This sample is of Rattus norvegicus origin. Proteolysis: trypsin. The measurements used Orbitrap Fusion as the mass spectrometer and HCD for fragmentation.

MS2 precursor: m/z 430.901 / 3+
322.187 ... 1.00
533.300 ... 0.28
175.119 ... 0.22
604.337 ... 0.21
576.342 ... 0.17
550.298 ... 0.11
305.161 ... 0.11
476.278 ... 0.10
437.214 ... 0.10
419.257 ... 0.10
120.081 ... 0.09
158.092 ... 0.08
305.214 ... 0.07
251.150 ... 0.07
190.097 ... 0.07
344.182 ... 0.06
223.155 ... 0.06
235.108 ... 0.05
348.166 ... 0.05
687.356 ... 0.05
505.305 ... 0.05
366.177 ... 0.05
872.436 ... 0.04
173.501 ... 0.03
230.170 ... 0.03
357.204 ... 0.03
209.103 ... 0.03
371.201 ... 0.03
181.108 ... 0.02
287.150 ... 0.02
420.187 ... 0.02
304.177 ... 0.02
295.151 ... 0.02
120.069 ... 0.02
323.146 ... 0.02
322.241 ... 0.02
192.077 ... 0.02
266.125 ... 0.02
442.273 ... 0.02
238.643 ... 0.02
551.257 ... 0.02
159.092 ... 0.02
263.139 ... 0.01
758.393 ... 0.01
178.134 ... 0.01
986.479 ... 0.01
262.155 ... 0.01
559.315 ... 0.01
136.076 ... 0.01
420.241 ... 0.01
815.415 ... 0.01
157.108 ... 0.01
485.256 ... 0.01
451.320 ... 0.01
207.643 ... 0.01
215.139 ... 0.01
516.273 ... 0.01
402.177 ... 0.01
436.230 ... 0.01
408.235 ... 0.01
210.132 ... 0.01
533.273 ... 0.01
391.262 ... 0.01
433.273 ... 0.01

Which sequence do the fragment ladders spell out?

Precursor m/z 430.901, charge 3+, neutral mass 1289.681 Da.

We read the y series from the C-terminus, starting from water plus a proton (19.018):
y1 175.119: +156.101 = R
y2 322.187: +147.068 = F
y3 437.214: +115.027 = D
y4 550.298: +113.084 = L/I
y5 687.356: +137.058 = H
y6 758.393: +71.037 = A
y7 815.415: +57.022 = G
y8 872.436: +57.021 = G
End of the y ladder to MH+: 418.25 = N with the terminal +304.21

From a start of one proton (1.007), the b ions read from the N-terminal end:
b1 419.257: +418.250 = N with the terminal +304.21
b2 476.278: +57.021 = G
b3 533.300: +57.022 = G
b4 604.337: +71.037 = A

Assigned peptide (tmtpro)-NGGAHLDFR, theoretical mass 1289.680 Da. Note that the steps do not separate L from I.

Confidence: 0.99
Identified fragments: imm F (120.081), y1-18 (157.108), y1-17 (158.092), y1 (175.119), internal-AH-28 (181.108), internal-AH (209.103), internal-HL-28 (223.155), internal-HL (251.150), internal-GAH (266.125), y2-18 (304.177), y2-17 (305.161), whole tag (305.214), y2 (322.187), internal-GGAH (323.146), y5^2+ (344.182), internal-HLD (366.177), b5^2+ (371.201), a1 (391.262), b1 (419.257), y3-17 (420.187), y3 (437.214), b2 (476.278), b7^2+ (485.256), a3 (505.305), b3-17 (516.273), y4-17 (533.273), b3 (533.300), y4 (550.298), a4 (576.342), b4 (604.337), y5 (687.356), y6 (758.393), y7 (815.415), y8 (872.436)